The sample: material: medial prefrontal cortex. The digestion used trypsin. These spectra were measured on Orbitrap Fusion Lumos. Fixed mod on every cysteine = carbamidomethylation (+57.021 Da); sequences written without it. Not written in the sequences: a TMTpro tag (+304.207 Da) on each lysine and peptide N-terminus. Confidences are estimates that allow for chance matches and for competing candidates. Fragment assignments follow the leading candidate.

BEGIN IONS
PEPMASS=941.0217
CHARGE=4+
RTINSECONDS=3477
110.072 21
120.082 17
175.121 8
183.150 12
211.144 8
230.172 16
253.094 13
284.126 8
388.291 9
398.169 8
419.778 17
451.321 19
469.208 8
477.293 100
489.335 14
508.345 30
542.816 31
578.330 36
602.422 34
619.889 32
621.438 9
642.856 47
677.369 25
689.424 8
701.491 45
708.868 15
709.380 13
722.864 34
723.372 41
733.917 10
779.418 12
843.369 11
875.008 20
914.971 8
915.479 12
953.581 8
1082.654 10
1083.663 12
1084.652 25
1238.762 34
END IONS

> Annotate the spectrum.
451.321 [y1 +K], 1238.762 [y5], 619.889 [y5²⁺], 875.008 [y10²⁺], 489.335 [b2 +LA], 602.422 [b3 +L], 701.491 [b4 +V], 419.778 [b5²⁺ +H], 953.581 [b6 +D], 477.293 [b6²⁺], 542.816 [b7²⁺ +M], 578.330 [b8²⁺ +A], 642.856 [b9²⁺ +E], 722.864 [b10²⁺ +C], 779.418 [b11²⁺ +I], 914.971 [b14²⁺ +VGD], 183.150 [internal IP-CO], 211.144 [internal IP], 253.094 [internal HD], 284.126 [internal PAD], 398.169 [internal PADN], 110.072 [imm. H], 723.372 [b10²⁺ 13C], 915.479 [b14²⁺ 13C]

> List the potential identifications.
LALVHDMAECIVGDIAPADNIPKEEK [firm]

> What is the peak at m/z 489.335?
m/z 489.335 is assigned as b2, that is, the first 2 residues (LA), charge 1+.